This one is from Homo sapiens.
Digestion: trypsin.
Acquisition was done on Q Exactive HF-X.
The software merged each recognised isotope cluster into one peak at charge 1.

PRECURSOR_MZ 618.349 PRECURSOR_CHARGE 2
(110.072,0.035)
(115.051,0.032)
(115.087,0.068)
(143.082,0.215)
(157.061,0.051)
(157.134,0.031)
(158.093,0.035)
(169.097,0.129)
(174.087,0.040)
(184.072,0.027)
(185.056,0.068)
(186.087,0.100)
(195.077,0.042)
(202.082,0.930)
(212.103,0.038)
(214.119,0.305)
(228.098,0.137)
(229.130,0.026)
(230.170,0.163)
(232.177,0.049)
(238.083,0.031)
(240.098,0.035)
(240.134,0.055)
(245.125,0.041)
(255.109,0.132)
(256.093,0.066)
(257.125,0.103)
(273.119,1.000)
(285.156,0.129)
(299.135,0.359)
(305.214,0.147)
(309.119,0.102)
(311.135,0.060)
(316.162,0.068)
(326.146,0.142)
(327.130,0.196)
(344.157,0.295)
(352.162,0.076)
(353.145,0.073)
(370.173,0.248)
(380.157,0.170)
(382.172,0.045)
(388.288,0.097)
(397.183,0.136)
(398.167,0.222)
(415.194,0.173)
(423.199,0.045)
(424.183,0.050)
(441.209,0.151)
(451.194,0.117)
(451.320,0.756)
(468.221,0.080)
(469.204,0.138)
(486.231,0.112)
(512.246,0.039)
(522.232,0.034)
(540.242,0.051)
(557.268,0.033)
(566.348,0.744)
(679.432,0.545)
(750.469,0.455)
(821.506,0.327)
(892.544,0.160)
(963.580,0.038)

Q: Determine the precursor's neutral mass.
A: The calculation (m/z − 1.00728) × 2 returns 1234.683 Da.

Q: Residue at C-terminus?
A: K, that is, lysine.

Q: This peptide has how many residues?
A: Peptide length = 10 residues.

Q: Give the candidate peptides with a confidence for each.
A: SNAAAAALDK(tmtpro) (99%)

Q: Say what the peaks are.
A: 451.320 y(1); 566.348 y(2); 679.432 y(3); 750.469 y(4); 821.506 y(5); 892.544 y(6); 963.580 y(7); 202.082 b(2); 273.119 b(3); 344.157 b(4); 415.194 b(5); 486.231 b(6); 557.268 b(7); 184.072 b(2)-H2O; 185.056 b(2)-NH3; 255.109 b(3)-H2O; 256.093 b(3)-NH3; 326.146 b(4)-H2O; 327.130 b(4)-NH3; 397.183 b(5)-H2O; 398.167 b(5)-NH3; 468.221 b(6)-H2O; 469.204 b(6)-NH3; 540.242 b(7)-NH3; 174.087 a(2); 245.125 a(3); 316.162 a(4); 115.087 AA-CO internal; 143.082 AA internal; 158.093 NA-CO internal; 186.087 NA internal; 214.119 AAA internal; 257.125 NAA internal; 285.156 AAAA internal; 305.214 cleaved tag

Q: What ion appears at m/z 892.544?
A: At m/z 892.544 the ion is y(6), which denotes the last 6 residues (AAALDK), charge 1+.

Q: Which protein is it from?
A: Myosin-6 (MYH6, P13533), residues 1437 to 1446; number of other genes with the same peptide: 1.

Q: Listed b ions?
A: b2, b3, b4, b5, b6 and b7.

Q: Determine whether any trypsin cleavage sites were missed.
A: None were missed.